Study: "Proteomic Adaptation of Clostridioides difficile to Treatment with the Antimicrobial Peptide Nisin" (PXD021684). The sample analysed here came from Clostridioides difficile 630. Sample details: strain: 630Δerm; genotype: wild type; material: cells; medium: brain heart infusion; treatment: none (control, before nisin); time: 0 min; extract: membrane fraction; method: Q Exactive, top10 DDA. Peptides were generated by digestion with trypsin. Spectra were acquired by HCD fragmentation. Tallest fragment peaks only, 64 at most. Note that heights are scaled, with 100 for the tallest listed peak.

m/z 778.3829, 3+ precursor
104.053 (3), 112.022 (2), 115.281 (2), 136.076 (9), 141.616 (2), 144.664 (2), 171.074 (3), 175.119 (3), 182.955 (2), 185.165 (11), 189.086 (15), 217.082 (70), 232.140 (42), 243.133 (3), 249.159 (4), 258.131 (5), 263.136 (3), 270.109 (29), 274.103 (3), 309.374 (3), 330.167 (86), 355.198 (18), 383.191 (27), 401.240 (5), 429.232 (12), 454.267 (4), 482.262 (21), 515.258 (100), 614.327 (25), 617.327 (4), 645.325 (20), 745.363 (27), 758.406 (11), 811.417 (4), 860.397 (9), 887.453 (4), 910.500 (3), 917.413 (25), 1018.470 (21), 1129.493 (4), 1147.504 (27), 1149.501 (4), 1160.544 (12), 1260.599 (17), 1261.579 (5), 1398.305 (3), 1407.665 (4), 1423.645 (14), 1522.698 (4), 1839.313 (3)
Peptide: SELVPGDIVYIETGDMVPADGR
ID confidence: 99%
Next best: none in contention
Elemental formula: C101H161N25O36S
Matched intensity: 85%
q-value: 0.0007
Species: Clostridioides difficile
Stretches of unproven order: S1-E2, P5-I8, P18-D20
Identified fragments: 104.05 is imm M | 136.08 is imm Y | 175.12 is y1+ | 189.09 is a2+ | 217.08 is b2+ | 232.14 is y2+ | 243.13 is int(EL) | 258.13 is y5++ | 270.11 is int(PGD) | 274.10 is int(TGD) | 330.17 is b3+ | 383.19 is int(PGDI) | 401.24 is a4+ | 429.23 is b4+ | 482.26 is int(PGDIV) | 515.26 is y5+ | 614.33 is y6+ | 645.33 is int(PGDIVY) | 745.36 is y7+ | 811.42 is b8+ | 860.40 is y8+ | 910.50 is b9+ | 917.41 is y9+ | 1018.47 is y10+ | 1129.49 is y11-H2O+ | 1147.50 is y11+ | 1260.60 is y12+ | 1423.65 is y13+ | 1522.70 is y14+